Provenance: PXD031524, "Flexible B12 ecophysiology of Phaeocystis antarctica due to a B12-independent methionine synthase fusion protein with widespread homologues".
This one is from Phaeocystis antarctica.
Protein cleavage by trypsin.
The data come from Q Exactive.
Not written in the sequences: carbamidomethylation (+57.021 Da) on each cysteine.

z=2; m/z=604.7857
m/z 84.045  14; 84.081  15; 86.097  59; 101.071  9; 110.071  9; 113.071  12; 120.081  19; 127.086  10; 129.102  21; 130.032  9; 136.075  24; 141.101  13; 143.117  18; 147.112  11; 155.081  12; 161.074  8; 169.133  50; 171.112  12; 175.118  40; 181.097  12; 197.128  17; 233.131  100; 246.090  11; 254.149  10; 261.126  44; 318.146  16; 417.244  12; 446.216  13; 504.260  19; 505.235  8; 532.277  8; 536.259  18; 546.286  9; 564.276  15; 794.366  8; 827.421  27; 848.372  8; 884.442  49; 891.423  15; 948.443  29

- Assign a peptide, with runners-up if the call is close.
  M[+15.9949]LGPTM[+15.9949]ELER (high, 99%)

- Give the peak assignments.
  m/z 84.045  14 [E-H2O immonium]; 84.081  15 [?]; 86.097  59 [L/I immonium]; 101.071  9 [?]; 110.071  9 [?]; 113.071  12 [?]; 120.081  19 [?]; 127.086  10 [internal GP-CO]; 129.102  21 [?]; 130.032  9 [?]; 136.075  24 [?]; 141.101  13 [?]; 143.117  18 [internal LG-CO]; 147.112  11 [?]; 155.081  12 [internal GP]; 161.074  8 [?]; 169.133  50 [?]; 171.112  12 [internal LG]; 175.118  40 [y1]; 181.097  12 [?]; 197.128  17 [b2-CH4SO]; 233.131  100 [a2]; 246.090  11 [?]; 254.149  10 [b3-CH4SO]; 261.126  44 [b2]; 318.146  16 [b3]; 417.244  12 [y3]; 446.216  13 [y7^2]; 504.260  19 [?]; 505.235  8 [?]; 532.277  8 [?]; 536.259  18 [?]; 546.286  9 [y4]; 564.276  15 [?]; 794.366  8 [y6]; 827.421  27 [y7-CH4SO]; 848.372  8 [?]; 884.442  49 [y8-CH4SO]; 891.423  15 [y7]; 948.443  29 [y8]

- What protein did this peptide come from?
  Uncharacterized protein (PANT1444_LOCUS19102, A0A7S0I0U9), residues 374 to 383 (not unique: other genes encoding it, 1).

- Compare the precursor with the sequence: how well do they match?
  Compared with the calculated m/z (604.7861), the error amounts to -0.7 ppm.

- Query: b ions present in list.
  b2 and b3.